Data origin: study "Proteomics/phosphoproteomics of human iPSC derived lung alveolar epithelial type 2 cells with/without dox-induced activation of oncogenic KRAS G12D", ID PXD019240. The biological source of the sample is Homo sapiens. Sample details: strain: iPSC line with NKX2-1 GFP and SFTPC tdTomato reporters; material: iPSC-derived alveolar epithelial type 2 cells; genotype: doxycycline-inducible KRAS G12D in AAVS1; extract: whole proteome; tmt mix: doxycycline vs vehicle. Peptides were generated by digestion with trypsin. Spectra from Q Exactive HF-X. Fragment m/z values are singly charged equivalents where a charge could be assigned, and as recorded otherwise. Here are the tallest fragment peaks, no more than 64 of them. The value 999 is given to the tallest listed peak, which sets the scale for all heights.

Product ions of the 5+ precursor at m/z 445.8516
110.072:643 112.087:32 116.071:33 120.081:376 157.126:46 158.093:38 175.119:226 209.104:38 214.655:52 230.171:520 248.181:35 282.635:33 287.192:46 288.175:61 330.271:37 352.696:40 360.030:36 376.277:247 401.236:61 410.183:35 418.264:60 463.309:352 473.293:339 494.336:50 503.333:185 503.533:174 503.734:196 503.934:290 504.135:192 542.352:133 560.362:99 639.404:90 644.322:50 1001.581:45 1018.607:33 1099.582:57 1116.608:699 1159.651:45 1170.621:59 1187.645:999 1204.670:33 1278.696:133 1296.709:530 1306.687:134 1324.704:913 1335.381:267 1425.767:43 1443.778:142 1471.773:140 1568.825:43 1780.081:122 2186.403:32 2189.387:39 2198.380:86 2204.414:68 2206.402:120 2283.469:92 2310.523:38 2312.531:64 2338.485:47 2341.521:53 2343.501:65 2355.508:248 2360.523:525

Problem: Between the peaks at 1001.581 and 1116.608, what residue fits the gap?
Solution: Delta = 115.027; match: aspartate (D) (residue mass 115.027).

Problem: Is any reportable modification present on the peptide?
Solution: Yes. Modification list: a TMT 6/10/11-plex tag on the N-terminus, a TMT 6/10/11-plex tag on K5 and a TMT 6/10/11-plex tag on K14.

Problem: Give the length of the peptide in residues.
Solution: 14 amino acid residues.

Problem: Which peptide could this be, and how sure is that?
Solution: {"(tmt)-GNQDK(tmt)DAHFPPPSK(tmt)": "99%"}

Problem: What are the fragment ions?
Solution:
110.072  imm(H)
120.081  imm(F)
209.104  int AH
230.171  cleaved tag
287.192  b1+
376.277  y1+
401.236  b2+
463.309  y2+
473.293  int DK(tmt)
542.352  y3-H2O+
560.362  y3+
639.404  y4-H2O+
644.322  b4+
1001.581  b5+
1099.582  b6-NH3+
1116.608  b6+
1159.651  a7+
1170.621  b7-NH3+
1187.645  b7+
1296.709  a8+
1306.687  b8-H2O+
1324.704  b8+
1443.778  a9+
1471.773  b9+
1568.825  b10+

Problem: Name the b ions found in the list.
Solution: b1, b2, b4, b5, b6, b7, b8, b9 and b10.

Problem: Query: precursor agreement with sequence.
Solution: Against the calculated m/z of 445.8515, the error is +0.3 ppm.

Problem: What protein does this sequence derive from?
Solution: OCIA domain-containing protein 2 (OCIAD2, Q56VL3), residues 8 to 21.